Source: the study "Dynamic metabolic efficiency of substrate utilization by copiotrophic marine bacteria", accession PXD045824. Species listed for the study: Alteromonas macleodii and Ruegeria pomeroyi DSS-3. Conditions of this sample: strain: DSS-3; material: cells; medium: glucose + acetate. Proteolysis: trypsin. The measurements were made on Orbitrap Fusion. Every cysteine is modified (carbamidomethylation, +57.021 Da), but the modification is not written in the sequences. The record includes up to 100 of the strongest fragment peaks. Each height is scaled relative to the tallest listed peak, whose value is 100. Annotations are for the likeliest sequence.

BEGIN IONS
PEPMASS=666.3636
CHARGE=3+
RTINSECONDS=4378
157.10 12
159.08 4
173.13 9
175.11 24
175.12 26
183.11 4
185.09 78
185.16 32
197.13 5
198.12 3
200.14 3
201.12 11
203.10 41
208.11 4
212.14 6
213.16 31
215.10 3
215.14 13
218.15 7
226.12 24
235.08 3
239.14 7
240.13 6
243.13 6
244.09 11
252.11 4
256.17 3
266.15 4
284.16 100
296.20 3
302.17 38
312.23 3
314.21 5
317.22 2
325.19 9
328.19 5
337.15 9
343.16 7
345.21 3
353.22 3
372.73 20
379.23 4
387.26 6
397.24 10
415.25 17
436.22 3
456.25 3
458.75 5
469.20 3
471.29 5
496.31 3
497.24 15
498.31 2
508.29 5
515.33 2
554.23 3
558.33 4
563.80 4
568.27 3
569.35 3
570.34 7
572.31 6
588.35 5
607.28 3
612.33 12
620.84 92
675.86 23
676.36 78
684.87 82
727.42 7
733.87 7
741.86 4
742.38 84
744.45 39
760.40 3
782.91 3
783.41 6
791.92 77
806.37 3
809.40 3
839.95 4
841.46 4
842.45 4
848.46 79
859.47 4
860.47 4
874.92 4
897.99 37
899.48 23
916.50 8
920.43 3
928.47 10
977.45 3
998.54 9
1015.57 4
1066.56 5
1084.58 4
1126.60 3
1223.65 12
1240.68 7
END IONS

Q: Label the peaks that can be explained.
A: 175.12 y(1), 744.45 y(7), 372.73 y(7) 2+, 859.47 y(8), 916.50 y(9), 458.75 y(9) 2+, 1015.57 y(10), 508.29 y(10) 2+, 572.31 y(11) 2+, 1240.68 y(12), 620.84 y(12) 2+, 684.87 y(13) 2+, 742.38 y(14) 2+, 791.92 y(15) 2+, 848.46 y(16) 2+, 897.99 y(17) 2+, 203.10 b(2), 302.17 b(3), 415.25 b(4), 498.31 y(4)-NH3, 569.35 y(5)-NH3, 727.42 y(7)-NH3, 841.46 y(8)-H2O, 842.45 y(8)-NH3, 998.54 y(10)-NH3, 1126.60 y(11)-NH3, 563.80 y(11)-NH3 2+, 1223.65 y(12)-NH3, 612.33 y(12)-NH3 2+, 675.86 y(13)-H2O 2+, 676.36 y(13)-NH3 2+, 733.87 y(14)-NH3 2+, 782.91 y(15)-H2O 2+, 783.41 y(15)-NH3 2+, 839.95 y(16)-NH3 2+, 185.09 b(2)-H2O, 284.16 b(3)-H2O, 397.24 b(4)-H2O, 496.31 b(5)-H2O, 175.11 a(2), 387.26 a(4), 157.10 int. VG, 159.08 int. SA, 173.13 int. TV-CO, 183.11 int. TV-H2O, 185.16 int. VL-CO, 198.12 int. QP-CO, 201.12 int. TV, 213.16 int. VL, 215.10 int. VD, 226.12 int. QP, 244.09 int. DQ, 256.17 int. AAL, 296.20 int. TVL-H2O, 312.23 int. VLV, 314.21 int. TVL, 325.19 int. PQV, 328.19 int. LVD, 343.16 int. VDQ, 456.25 int. LVDQ, 469.20 int. DQPQ, 497.24 int. PQVGD, 860.47 y(8) 13C

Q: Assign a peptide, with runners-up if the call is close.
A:
1. TTVLVDQPQVGDSAAALRR [99%]
Looks chimeric with: LEENFGDEIEGSSGQHPGTDSPGVAK, charge 4, m/z 665.05; its peaks: 218.15 y(2), 243.13 b(2), 317.22 y(3), 471.29 y(5), 558.33 y(6), 928.47 y(10)